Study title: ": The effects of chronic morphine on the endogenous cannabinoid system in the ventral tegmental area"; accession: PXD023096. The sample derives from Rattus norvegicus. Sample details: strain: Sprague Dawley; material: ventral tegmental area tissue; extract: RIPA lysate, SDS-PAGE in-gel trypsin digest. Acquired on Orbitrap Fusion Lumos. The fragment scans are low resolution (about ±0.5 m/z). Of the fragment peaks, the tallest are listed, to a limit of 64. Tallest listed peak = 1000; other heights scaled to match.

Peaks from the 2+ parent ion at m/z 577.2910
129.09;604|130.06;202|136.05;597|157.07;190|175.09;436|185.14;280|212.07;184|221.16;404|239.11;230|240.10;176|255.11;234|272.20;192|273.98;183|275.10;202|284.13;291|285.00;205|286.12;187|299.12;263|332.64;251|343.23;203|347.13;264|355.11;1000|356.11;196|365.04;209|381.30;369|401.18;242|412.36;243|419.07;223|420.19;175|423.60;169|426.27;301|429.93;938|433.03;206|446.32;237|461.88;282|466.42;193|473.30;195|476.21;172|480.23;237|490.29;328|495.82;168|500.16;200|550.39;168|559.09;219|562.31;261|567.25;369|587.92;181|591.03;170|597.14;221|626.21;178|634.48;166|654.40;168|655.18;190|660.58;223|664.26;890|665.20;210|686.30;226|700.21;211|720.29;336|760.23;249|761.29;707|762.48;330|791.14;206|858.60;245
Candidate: [Ammonia-loss]-QPSPPPHSAPR 99%
Chemical formula: C51H76N16O15; Monoisotopic mass: 1152.5676 Da; Precursor mass error: -0.1 ppm; Share of listed intensity explained: 36%; Source protein: Protein disulfide isomerase Creld1 (Creld1, Q4V7F2); Residues: 30-40; Neutral mass: 1152.567 Da
Annotated peaks:
mz,ion
157.07,y1-H2O
175.09,y1
255.11,y2-NH3
272.20,y2
284.13,y5 2+
332.64,y6 2+
343.23,y3
365.04,a4
381.30,y7 2+
429.93,y8 2+ or y4
473.30,y9 2+ or b5-NH3
490.29,b5
567.25,y5
664.26,y6
665.20,y6 M+1
761.29,y7
762.48,y7 M+1
858.60,y8